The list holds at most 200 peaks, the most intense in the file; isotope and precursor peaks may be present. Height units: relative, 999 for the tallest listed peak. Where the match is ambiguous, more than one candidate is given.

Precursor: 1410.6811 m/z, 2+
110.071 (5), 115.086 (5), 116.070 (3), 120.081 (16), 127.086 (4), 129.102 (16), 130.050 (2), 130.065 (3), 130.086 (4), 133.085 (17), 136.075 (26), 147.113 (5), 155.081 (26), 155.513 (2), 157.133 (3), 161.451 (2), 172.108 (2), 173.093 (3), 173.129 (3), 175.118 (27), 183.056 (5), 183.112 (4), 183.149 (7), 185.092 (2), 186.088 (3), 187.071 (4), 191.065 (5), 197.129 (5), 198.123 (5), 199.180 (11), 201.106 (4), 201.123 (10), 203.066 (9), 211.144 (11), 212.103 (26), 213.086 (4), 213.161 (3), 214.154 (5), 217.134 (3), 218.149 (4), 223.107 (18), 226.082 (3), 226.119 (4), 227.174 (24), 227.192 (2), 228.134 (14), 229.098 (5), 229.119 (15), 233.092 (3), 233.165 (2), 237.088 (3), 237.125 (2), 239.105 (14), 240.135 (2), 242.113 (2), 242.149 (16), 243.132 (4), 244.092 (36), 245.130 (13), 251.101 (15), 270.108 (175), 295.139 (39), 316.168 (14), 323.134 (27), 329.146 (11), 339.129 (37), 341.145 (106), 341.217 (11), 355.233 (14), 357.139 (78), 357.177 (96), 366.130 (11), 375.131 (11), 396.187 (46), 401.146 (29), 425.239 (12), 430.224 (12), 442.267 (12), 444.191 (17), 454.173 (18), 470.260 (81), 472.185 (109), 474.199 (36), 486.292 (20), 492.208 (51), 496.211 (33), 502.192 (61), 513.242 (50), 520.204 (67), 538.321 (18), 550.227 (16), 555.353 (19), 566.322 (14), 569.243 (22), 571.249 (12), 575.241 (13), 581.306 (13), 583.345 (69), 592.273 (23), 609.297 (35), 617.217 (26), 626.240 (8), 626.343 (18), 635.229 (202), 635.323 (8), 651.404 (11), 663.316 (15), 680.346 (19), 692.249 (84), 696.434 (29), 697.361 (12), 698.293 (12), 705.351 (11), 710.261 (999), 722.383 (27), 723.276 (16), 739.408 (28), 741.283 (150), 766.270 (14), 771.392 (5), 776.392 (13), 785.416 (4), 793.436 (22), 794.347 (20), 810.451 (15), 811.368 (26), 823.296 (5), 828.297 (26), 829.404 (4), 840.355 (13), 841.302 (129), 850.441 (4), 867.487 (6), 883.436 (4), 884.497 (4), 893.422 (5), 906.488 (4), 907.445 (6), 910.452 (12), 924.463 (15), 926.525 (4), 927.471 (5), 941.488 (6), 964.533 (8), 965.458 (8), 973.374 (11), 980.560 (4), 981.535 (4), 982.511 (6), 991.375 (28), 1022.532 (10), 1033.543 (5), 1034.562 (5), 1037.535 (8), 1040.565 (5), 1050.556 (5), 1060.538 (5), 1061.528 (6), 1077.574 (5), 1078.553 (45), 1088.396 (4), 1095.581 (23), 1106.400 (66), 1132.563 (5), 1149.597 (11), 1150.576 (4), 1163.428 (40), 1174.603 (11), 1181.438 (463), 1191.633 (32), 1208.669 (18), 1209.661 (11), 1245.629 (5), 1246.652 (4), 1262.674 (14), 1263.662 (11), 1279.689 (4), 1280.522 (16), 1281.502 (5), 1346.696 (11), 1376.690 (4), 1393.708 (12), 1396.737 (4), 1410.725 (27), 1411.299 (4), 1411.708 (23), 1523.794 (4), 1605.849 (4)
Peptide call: LDQILLNGNNIAM(+15.99)LVPGGEMPGDSYDG with an M+1 precursor, probability 0.90
Share of listed intensity explained: 66% | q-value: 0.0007 | From protein: U6 snRNA-associated Sm-like protein LSm5 (LOC118264630, A0A2H1VCZ6) | Location: 69-95 | Organism: Spodoptera frugiperda | Residues whose order the peaks leave open: L1-D2, N7-G8, M13-L14, P16-E19, P21-Y25, D26-G27
Assignments: 191.065 = y2; 710.261 = y7; 841.302 = y8; 1181.438 = y12; 1280.522 = y13; 229.119 = b2; 357.177 = b3; 470.260 = b4; 583.345 = b5; 696.434 = b6; 867.487 = b8; 981.535 = b9; 1095.581 = b10; 1208.669 = b11; 1279.689 = b12; 692.249 = y7-18; 823.296 = y8-18; 1163.428 = y12-18; 566.322 = b5-17; 793.436 = b7-17; 1077.574 = b10-18; 1078.553 = b10-17; 1191.633 = b11-17; 1262.674 = b12-17; 201.123 = a2; 442.267 = a4; 555.353 = a5; 127.086 = internal-PG-28; 155.081 = internal-PG; 187.071 = internal-GE; 197.129 = internal-VP; 199.180 = internal-IL-28; 203.066 = internal-DS; 212.103 = internal-PGG; 213.161 = internal-LV; 214.154 = internal-QI-28; 223.107 = internal-SY-28; 227.174 = internal-IL; 228.134 = internal-LN; 233.092 = internal-SY-18; 242.149 = internal-QI; 244.092 = internal-DQ; 251.101 = internal-SY; 270.108 = internal-PGD; 341.145 = internal-PGGE; 341.217 = internal-LLN; 355.233 = internal-QIL; 357.139 = internal-PGDS; 366.130 = internal-DSY; 375.131 = internal-GGEM; 401.146 = internal-MPGD; 472.185 = internal-PGGEM; 520.204 = internal-PGDSY; 569.243 = internal-PGGEMP; 635.229 = internal-PGDSYD; 136.075 = immonium Y

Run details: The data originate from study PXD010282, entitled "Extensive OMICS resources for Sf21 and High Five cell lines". Species listed for the study: Spodoptera frugiperda and Trichoplusia ni. The proteins underwent trypsin digestion. Multiply charged fragments may be listed at their singly charged m/z, since the data were charge-deconvoluted.